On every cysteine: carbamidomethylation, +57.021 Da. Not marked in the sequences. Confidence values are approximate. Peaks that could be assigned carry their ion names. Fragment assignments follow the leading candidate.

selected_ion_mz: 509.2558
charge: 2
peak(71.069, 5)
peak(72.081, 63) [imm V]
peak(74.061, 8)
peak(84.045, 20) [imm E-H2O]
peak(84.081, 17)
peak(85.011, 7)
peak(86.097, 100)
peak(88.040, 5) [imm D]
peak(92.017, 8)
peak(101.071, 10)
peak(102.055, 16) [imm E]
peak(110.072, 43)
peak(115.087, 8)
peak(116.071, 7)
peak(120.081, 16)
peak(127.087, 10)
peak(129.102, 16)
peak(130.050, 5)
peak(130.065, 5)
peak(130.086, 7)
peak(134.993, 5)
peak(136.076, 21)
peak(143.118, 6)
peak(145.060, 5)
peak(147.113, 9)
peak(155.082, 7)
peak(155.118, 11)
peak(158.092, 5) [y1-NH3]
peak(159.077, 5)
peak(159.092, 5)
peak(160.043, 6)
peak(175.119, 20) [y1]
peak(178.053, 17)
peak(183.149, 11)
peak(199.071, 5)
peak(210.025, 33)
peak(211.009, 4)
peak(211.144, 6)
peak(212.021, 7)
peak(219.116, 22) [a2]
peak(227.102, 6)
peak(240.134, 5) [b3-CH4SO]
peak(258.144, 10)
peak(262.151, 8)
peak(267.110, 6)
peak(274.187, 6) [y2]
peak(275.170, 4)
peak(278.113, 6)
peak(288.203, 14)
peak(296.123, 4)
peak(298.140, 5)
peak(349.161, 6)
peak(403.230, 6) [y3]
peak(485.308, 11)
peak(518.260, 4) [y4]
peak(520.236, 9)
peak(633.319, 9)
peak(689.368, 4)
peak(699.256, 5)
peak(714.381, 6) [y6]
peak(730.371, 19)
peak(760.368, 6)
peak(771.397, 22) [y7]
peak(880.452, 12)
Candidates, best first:
* M(ox)VGPVDEVR - 90%
Elemental formula: C42H72N12O15S
Calculated mass: 1016.4961 Da
Mass error: +0.9 ppm
Matched intensity: 26%
Bond coverage: 6 of 8
Species: Homo sapiens
Observed mass: 1016.497 Da

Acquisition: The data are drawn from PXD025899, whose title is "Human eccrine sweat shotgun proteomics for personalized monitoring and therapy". The sample comes from Homo sapiens. The sample: material: eccrine sweat; clinical group: healthy. For digestion, trypsin was used. The instrument in this experiment was Q Exactive Plus. Processing: isotope clusters collapsed and converted to charge 1; other peaks left as measured.